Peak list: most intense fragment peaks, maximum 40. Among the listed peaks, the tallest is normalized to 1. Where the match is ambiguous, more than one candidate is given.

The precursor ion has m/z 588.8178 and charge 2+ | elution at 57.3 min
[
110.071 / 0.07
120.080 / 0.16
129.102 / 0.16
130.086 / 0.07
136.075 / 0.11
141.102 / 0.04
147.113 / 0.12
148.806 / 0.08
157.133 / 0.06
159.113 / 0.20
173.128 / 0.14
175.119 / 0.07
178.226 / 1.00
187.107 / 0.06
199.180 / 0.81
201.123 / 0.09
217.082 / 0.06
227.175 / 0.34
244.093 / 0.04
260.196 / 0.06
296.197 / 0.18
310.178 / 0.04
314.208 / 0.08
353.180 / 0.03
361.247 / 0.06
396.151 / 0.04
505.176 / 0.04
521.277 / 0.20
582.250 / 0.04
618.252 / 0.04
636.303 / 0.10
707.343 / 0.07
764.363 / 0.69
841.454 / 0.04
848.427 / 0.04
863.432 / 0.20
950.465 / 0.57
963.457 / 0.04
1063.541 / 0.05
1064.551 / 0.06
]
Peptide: LLSVGADC(+57.02)TLK
P(correct): 99%
PTMs: carbamidomethylation on C8
Calculated monoisotopic mass: 1175.6220 Da
Explained intensity: 68%
Backbone bonds with an ion: 10 of 10
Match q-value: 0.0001
Order taken from the database: none
Marked peaks:
mz,ion
129.102,y1-H2O+
130.086,y1-NH3+
147.113,y1+
159.113,internal-SV-CO
173.128,internal-LS-CO
187.107,internal-SV
199.180,a2+
201.123,internal-LS
227.175,b2+
244.093,internal-GAD
260.196,y2+
296.197,b3-H2O+
314.208,b3+
361.247,y3+
521.277,y4+
636.303,y5+
707.343,y6+
764.363,y7+
863.432,y8+
950.465,y9+
1063.541,y10+
1064.551,y10+ iso1

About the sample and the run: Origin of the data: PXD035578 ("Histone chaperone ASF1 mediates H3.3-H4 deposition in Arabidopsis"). The sample was sourced from Arabidopsis thaliana. Conditions of this sample: strain: Col-0; method: IP-MS, 140 min gradient, Orbitrap. The protein sample was treated with trypsin for digestion. The fragmentation method was HCD.